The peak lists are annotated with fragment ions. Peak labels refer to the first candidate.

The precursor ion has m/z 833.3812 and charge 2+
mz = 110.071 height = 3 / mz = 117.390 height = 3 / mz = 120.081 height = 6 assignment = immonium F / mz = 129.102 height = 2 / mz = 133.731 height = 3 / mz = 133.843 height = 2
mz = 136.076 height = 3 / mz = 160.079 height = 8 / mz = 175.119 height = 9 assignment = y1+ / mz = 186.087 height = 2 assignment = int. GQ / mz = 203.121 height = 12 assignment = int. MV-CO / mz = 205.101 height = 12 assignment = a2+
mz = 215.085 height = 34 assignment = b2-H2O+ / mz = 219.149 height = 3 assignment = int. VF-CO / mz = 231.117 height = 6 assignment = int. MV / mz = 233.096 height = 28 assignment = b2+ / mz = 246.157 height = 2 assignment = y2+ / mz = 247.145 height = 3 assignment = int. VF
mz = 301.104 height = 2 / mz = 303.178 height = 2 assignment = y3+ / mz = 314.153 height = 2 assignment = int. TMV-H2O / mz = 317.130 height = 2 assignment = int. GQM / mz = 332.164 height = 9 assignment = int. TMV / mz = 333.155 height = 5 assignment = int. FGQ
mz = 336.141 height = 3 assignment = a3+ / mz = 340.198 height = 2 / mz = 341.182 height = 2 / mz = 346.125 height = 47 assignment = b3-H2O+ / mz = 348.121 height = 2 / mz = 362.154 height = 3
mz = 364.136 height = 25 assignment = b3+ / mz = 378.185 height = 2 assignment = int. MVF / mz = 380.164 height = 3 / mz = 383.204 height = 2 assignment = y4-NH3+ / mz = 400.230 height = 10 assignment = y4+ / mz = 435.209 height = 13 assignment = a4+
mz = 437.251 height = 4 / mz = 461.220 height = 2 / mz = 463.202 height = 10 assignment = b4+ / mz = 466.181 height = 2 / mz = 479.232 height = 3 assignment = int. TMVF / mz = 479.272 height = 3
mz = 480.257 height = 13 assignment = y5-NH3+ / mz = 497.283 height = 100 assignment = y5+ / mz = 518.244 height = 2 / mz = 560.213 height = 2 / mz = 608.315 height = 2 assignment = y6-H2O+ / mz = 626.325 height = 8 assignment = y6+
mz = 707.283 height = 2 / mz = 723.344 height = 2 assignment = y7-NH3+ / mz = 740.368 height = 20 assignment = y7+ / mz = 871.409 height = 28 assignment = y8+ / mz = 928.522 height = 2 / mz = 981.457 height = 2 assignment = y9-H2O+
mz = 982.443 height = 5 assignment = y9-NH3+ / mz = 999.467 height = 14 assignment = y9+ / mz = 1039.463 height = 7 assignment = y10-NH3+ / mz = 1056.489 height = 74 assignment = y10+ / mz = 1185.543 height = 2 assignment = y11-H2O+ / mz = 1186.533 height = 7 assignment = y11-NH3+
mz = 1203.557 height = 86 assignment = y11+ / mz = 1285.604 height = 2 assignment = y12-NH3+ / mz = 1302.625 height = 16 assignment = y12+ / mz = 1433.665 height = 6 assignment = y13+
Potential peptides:
1. MTMVFGQMNEPPGAR (prob. 99%)
Modified residues: none
Elemental formula: C70H112N20O21S3
Precursor mass error: +0.3 ppm
Explained intensity: 92%
Protein match: ATP synthase subunit beta (atpD, A0A857DMA9)
Location: 206-220
Organism: Dehalobacter restrictus
Precursor neutral mass: 1664.748 Da

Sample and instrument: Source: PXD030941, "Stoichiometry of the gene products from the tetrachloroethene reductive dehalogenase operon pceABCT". The sample material stems from Dehalobacter restrictus. Proteolytic enzyme: trypsin. Instrument = Orbitrap Exploris 480; fragmentation = HCD.